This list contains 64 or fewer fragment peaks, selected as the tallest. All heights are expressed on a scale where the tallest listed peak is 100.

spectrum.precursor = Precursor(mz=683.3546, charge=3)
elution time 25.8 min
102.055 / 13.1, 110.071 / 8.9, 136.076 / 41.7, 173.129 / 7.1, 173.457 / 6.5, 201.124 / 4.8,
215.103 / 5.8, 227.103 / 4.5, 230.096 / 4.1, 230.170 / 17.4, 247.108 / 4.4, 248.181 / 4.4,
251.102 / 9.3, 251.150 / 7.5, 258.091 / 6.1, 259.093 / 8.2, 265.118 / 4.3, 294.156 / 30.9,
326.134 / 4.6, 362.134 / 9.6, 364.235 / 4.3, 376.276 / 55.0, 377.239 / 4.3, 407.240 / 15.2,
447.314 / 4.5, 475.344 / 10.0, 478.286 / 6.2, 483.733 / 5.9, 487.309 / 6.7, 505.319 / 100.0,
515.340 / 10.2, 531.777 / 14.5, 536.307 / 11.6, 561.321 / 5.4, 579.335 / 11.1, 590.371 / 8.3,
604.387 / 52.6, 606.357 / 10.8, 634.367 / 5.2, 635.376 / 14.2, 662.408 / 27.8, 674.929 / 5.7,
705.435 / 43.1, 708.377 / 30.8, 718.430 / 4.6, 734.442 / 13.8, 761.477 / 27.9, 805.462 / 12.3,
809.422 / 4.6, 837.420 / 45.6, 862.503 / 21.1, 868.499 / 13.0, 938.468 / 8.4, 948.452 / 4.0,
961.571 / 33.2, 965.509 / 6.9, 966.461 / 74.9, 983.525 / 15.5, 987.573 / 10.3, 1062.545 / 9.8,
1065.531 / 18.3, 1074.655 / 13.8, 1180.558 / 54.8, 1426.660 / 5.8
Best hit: (+229.16)-FTTEEEVDYTVEK(+229.16) 99%
Modified residues: a TMT 6/10/11-plex tag on the N-terminus and a TMT 6/10/11-plex tag on K13
Intensity explained: 63%
Bonds covered: 12 of 12
Organism: Homo sapiens
Precursor neutral mass: 2047.042 Da
Fragment assignments:
imm. E	102.055
imm. Y	136.076
int TV-CO	173.129
int TV	201.124
int VD	215.103
whole tag	230.170
int YT-H2O	247.108
int EE	259.093
int YT	265.118
y1	376.276
b1	377.239
b2	478.286
y2-H2O	487.309
y2	505.319
b3-H2O	561.321
b3	579.335
y3	604.387
y4	705.435
b4	708.377
a5	809.422
b5	837.420
y5	868.499
a6	938.468
b6-H2O	948.452
y6-H2O	965.509
b6	966.461
y6	983.525
b7	1065.531
b8	1180.558
b10-H2O	1426.660

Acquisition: The biological source of the sample is Homo sapiens. Recorded for this sample: material: sperm from semen; clinical group: normal. Digestion enzyme: trypsin. Instrument used: Orbitrap Fusion. Fragmentation used: HCD.